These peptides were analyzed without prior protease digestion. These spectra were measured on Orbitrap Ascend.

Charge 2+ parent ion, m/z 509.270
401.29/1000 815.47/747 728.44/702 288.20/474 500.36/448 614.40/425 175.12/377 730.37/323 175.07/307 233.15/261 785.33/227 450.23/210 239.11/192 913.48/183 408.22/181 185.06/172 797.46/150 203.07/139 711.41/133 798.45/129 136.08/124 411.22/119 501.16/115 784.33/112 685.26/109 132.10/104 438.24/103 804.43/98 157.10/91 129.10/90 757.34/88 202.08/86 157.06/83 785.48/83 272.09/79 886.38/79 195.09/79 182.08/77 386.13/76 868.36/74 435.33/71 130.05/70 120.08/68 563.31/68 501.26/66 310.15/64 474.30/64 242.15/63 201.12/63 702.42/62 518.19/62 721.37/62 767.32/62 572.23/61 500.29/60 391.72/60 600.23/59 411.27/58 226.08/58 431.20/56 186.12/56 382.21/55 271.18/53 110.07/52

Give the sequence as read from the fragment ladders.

Given a precursor m/z of 509.270 and a charge of 2+, the neutral mass equals 1016.525 Da.

Stepping through the y ions from the C-terminus, beginning from water plus a proton (19.018):
y1 175.12: +156.10 = R
y2 288.20: +113.08 = L/I
y3 401.29: +113.09 = L/I
y4 500.36: +99.07 = V
y5 614.40: +114.04 = N
y6 728.44: +114.04 = N
y7 815.47: +87.03 = S
The gap from the last y ion to the whole peptide (MH+) is 202.06, which corresponds to possibly A + M, or C + V, or D + S (order not shown)

b ladder (N-terminus first), start = proton (1.007):
b2 203.07: +202.06 = possibly A + M, or C + V, or D + S (order not shown)
b? 518.19: +315.12 = possibly E + W (order not shown)

The steps fix (202.06 Da)SNNVLLR, where a mass stands for residues that they leave open. L is written for L/I.

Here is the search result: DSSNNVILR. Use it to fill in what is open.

Gap 202.06 -> DS (202.059)
Its calculated mass is 1016.525 Da, and the precursor gives 1016.525.

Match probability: 0.99
Annotation:
m/z 175.12: y1
m/z 288.20: y2
m/z 401.29: y3
m/z 500.36: y4
m/z 614.40: y5
m/z 728.44: y6
m/z 815.47: y7
m/z 203.07: b2
m/z 518.19: b5
m/z 271.18: y2-NH3
m/z 711.41: y6-NH3
m/z 797.46: y7-H2O
m/z 798.45: y7-NH3
m/z 185.06: b2-H2O
m/z 272.09: b3-H2O
m/z 386.13: b4-H2O
m/z 501.16: b5-NH3
m/z 600.23: b6-NH3
m/z 175.07: a2
m/z 202.08: internal SN